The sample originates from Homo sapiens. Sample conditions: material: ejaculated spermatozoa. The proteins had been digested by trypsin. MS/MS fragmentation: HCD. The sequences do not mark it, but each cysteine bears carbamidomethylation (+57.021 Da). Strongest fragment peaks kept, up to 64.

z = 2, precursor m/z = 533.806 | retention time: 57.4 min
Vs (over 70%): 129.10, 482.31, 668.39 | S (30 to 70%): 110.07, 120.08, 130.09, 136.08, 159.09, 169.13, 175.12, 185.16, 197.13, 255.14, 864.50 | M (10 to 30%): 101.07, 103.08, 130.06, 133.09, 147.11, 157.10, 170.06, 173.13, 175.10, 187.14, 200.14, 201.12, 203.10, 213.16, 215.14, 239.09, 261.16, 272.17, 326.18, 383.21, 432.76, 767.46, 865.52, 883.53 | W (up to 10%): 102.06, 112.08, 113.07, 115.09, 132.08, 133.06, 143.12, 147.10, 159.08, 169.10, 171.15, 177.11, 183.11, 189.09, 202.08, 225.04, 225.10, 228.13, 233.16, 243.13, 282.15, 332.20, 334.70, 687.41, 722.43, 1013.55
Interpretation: TTPVWPIPR (confidence 99%)
Modifications: none
Chemical formula: C51H79N13O12
Calculated monoisotopic mass: 1065.5971 Da
Backbone bonds with an ion: 6 of 8
Source protein: Sperm microtubule associated protein 2 (SPMAP2, Q9P2T0)
Protein positions: 213-221
Organism: Homo sapiens
Order not fixed by the main ion series: P6-I7
Peak annotations: 159.09 imm. W; 175.10 a2+; 175.12 y1+; 203.10 b2+; 255.14 y2-NH3+; 272.17 y2+; 282.15 b3-H2O+; 326.18 y5-NH3++; 334.70 y5++; 383.21 internal PVW; 432.76 y7++; 482.31 y4+; 668.39 y5+; 767.46 y6+; 864.50 y7+